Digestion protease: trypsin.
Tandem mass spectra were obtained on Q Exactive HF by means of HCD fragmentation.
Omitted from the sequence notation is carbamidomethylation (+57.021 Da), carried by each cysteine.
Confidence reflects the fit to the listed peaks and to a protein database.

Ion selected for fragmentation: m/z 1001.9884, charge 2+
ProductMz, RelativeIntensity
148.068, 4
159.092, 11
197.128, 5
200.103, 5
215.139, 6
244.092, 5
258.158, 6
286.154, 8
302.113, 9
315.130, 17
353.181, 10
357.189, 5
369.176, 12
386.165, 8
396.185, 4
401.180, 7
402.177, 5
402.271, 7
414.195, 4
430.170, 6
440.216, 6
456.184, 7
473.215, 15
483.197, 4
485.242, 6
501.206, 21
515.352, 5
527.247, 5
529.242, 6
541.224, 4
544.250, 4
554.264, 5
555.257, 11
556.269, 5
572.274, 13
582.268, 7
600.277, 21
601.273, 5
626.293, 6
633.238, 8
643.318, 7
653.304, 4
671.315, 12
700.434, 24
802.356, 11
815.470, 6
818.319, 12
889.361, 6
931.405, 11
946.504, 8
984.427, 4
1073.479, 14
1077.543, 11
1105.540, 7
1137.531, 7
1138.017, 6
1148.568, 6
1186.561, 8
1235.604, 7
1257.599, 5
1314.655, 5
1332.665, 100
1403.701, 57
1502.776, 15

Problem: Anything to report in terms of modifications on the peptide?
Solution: None.

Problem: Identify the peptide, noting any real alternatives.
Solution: AGADWVAPSAMMDGQIAAIK (confident)

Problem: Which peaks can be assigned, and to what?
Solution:
159.092,imm(W)
200.103,b3
244.092,int GAD
258.158,int WV-CO
286.154,int WV
302.113,int DW
315.130,b4
357.189,int WVA
401.180,int DWV
402.271,y4
414.195,int DGQI
430.170,int GADW
473.215,a5
483.197,b5-H2O
501.206,b5
515.352,y5
582.268,b6-H2O
600.277,b6
633.238,int PSAMMD
643.318,a7
653.304,b7-H2O
671.315,b7
700.434,y7
815.470,y8
946.504,y9
1077.543,y10
1235.604,y12
1314.655,y13-H2O
1332.665,y13
1403.701,y14
1502.776,y15